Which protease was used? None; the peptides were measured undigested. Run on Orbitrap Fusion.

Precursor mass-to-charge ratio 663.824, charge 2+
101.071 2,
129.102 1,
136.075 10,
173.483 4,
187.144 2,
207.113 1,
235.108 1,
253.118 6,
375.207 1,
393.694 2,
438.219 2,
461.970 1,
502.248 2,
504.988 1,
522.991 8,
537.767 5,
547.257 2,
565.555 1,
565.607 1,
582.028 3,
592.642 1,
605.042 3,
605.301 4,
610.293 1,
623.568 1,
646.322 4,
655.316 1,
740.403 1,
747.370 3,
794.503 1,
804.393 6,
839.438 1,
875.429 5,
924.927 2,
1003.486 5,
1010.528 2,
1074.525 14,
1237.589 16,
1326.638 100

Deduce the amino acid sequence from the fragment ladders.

For precursor m/z 663.824 and charge 2+: neutral mass 1325.633 Da.

Series: b; read from: N-terminus; start: a proton (1.007):
b? 375.207: +374.200 = an unresolved gap
b? 547.257: +172.050 = possibly D + G
b? 646.322: +99.065 = V
b? 747.370: +101.048 = T
b? 804.393: +57.023 = G
b? 875.429: +71.036 = A
b? 1003.486: +128.057 = Q
b? 1074.525: +71.039 = A
b? 1237.589: +163.064 = Y
Delta (MH+ - H2O - last b): 71.04 = A

Sequence with mass gaps: <374.200><172.050>VTGAQAYA.

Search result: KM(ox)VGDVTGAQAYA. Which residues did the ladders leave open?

374.200 = KM(ox)V (calculated 374.199)
172.050 = GD (calculated 172.048)
Total: 1325.629 Da calculated, 1325.633 Da from the precursor.

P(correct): 0.99
Fragment annotation: imm(Q) at 101.071; imm(Y) at 136.075; y2-H2O at 235.108; y2 at 253.118; b3 at 375.207; b8-H2O++ at 393.694; b9++ at 438.219; b10++ at 502.248; b11++ at 537.767; b5 at 547.257; b12-H2O++ at 610.293; b6 at 646.322; b7 at 747.370; b8 at 804.393; b9 at 875.429; b10 at 1003.486; b11-CH4SO at 1010.528; b11 at 1074.525; b12 at 1237.589; prec at 1326.638